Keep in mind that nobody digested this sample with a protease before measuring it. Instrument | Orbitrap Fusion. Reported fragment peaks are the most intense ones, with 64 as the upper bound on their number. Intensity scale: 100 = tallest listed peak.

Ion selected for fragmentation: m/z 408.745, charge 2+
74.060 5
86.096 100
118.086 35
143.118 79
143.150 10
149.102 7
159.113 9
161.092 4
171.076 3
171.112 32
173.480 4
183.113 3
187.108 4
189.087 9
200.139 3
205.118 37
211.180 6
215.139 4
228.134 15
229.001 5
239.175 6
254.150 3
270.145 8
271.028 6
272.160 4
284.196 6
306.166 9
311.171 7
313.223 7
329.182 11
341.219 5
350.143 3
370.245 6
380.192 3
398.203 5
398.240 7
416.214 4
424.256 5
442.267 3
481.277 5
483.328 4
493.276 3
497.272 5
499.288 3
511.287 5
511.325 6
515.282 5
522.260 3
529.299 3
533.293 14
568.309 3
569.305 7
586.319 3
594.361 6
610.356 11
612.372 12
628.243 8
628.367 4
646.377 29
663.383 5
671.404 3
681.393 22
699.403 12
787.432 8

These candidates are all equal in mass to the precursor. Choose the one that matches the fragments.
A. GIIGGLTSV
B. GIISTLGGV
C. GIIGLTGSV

Candidate A: GIIGGLTSV.

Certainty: firm, 99%
Matched peaks:
- immonium L/I, 86.096
- a2, 143.118
- y2, 205.118
- y1, 118.086
- b2, 171.112
- y7, 646.377
- b8-H2O, 681.393
- internal IGG, 228.134
- y6, 533.293
- b7, 612.372
- b8, 699.403
- internal GGLT, 329.182
- y3, 306.166
- internal TS, 189.087
- a4, 313.223
- b5, 398.240
- b3, 284.196
- b7-H2O, 594.361
- a5, 370.245
- b6, 511.325
- y6-H2O, 515.282
- b4, 341.219
- immonium T, 74.060
- y7-H2O, 628.367
- y2-H2O, 187.108
- internal GLT, 272.160
- internal TS-CO, 161.092
- internal LT, 215.139
- a6, 483.328
- internal TS-H2O, 171.076
- internal GLT-H2O, 254.150